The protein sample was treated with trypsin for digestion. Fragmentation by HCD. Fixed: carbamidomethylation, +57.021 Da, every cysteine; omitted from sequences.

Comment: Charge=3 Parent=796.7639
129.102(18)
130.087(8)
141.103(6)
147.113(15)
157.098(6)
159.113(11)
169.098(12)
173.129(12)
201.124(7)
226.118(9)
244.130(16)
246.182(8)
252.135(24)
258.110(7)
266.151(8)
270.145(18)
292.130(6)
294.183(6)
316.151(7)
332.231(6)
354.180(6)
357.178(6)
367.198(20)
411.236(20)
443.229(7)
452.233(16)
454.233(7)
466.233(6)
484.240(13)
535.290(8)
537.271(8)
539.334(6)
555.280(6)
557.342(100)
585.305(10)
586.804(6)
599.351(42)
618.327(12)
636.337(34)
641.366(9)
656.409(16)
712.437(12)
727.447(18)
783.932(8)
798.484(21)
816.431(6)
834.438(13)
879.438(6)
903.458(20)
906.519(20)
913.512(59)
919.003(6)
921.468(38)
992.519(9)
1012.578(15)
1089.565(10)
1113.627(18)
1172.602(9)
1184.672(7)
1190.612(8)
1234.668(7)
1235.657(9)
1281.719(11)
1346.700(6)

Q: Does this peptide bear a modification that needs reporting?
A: The answer is no.

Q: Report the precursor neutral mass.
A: 2387.270 Da, found by subtracting 1.00728 from the m/z and multiplying the difference by 3.

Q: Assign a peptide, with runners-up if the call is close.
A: SVPPATPATPTSPATVDAAVPGAGKK (secure, 99%)

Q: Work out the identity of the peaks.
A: y1 (147.113), y3 (332.231), y6 (557.342), y7 (656.409), y8 (727.447), y9 (798.484), y10 (913.512), y11 (1012.578), y12 (1113.627), y13 (1184.672), y14 (1281.719), y14(2+) (641.366), y17(2+) (783.932), y1-H2O (129.102), y1-NH3 (130.087), b2-H2O (169.098), b3-H2O (266.151), b6-H2O (535.290), b12-H2O (1089.565), a2 (159.113), internal-TV-CO (173.129), internal-TV (201.124), internal-PGA (226.118), internal-PAT-H2O (252.135), internal-DAA (258.110), internal-PAT (270.145), internal-VPP (294.183), internal-TVD (316.151), internal-TSPA (357.178), internal-PPAT (367.198), internal-PGAGK (411.236), internal-PTSPA (454.233), internal-PATVD (484.240), internal-PATPTS (555.280)

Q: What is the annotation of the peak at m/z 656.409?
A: The annotation at m/z 656.409 is y7, which stands for the last 7 residues (VPGAGKK), charge 1+.

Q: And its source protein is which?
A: Phostensin (PPP1R18, Q6NYC8), residues 479 to 504.